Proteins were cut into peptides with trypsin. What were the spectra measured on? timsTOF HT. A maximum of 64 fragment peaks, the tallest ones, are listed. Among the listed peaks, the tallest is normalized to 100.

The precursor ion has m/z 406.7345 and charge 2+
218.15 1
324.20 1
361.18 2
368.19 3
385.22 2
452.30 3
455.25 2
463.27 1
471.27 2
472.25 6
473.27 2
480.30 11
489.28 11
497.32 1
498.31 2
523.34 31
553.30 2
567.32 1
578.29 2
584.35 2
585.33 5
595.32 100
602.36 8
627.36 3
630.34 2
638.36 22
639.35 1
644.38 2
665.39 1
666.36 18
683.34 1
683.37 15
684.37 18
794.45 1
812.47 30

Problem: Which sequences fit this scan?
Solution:
  [-17.0265]-QVIRDAK (confidence 99%)

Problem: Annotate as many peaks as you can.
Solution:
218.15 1 y2
324.20 1 b3
361.18 2 ?
368.19 3 ?
385.22 2 int IRD
452.30 3 a4
455.25 2 ?
463.27 1 b4-NH3
471.27 2 y4-H2O
472.25 6 y4-NH3
473.27 2 ?
480.30 11 b4
489.28 11 y4
497.32 1 ?
498.31 2 ?
523.34 31 ?
553.30 2 ?
567.32 1 ?
578.29 2 b5-NH3
584.35 2 y5-H2O
585.33 5 y5-NH3
595.32 100 b5
602.36 8 y5
627.36 3 ?
630.34 2 ?
638.36 22 a6
639.35 1 ?
644.38 2 ?
665.39 1 ?
666.36 18 b6
683.34 1 ?
683.37 15 ?
684.37 18 ?
794.45 1 ?
812.47 30 prec